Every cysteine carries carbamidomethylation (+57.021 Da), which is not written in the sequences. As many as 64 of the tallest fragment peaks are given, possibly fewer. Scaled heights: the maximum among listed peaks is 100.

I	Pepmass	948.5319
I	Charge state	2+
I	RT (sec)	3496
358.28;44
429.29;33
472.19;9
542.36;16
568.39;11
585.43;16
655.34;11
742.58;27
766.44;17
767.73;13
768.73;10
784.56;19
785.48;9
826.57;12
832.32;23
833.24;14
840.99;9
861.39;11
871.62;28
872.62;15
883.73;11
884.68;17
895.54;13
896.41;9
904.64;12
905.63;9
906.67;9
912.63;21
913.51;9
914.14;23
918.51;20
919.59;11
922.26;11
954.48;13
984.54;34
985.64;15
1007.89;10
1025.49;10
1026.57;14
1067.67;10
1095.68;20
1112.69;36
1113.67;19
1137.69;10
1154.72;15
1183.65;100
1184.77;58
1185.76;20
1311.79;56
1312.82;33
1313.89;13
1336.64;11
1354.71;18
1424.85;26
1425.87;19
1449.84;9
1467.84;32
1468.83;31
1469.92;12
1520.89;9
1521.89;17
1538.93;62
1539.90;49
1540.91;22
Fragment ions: 358.28 y3 | 429.29 y4 | 472.19 b4 | 542.36 y5 | 568.39 b5-NH3 | 585.43 b5 | 655.34 y6 | 742.58 y7 | 766.44 b7-H2O | 784.56 b7 | 785.48 b7 M+1 | 840.99 y15²⁺ | 871.62 y8 | 872.62 y8 M+1 | 895.54 b8-NH3 | 896.41 b8-NH3 M+1 | 912.63 b8 | 913.51 b8 M+1 | 984.54 y9 | 985.64 y9 M+1 | 1025.49 b9 | 1095.68 y10-NH3 | 1112.69 y10 | 1113.67 y10 M+1 | 1137.69 b10-NH3 | 1154.72 b10 | 1183.65 y11 | 1184.77 y11 M+1 | 1311.79 y12 | 1312.82 y12 M+1 | 1336.64 b12-H2O | 1354.71 b12 | 1424.85 y13 | 1425.87 y13 M+1 | 1449.84 b13-H2O | 1467.84 b13 | 1468.83 b13 M+1 | 1520.89 b14-H2O | 1521.89 b14-NH3 | 1538.93 b14 | 1539.90 b14 M+1
Assignment: TNQQLKAQLESIIAPNK (confidence 0.99)
Molecular formula: C82H142N24O27
Calculated monoisotopic mass: 1895.0476 Da
Share of listed intensity explained: 76%
Cleavages seen: 12 of 16
Protein: Axonemal dynein light intermediate polypeptide 1 (DNALI1, A0A8V0Z3P5)
Species: Gallus gallus
Observed mass: 1895.049 Da
Order not fixed by the main ion series: T1-N2, P15-K17

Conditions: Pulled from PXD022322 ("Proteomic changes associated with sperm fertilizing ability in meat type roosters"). Sample species: Gallus gallus. Sample details: material: spermatozoa. Cleaved with trypsin. For these measurements the instrument was LTQ Orbitrap Velos. Fragment m/z values are accurate only to about 0.5.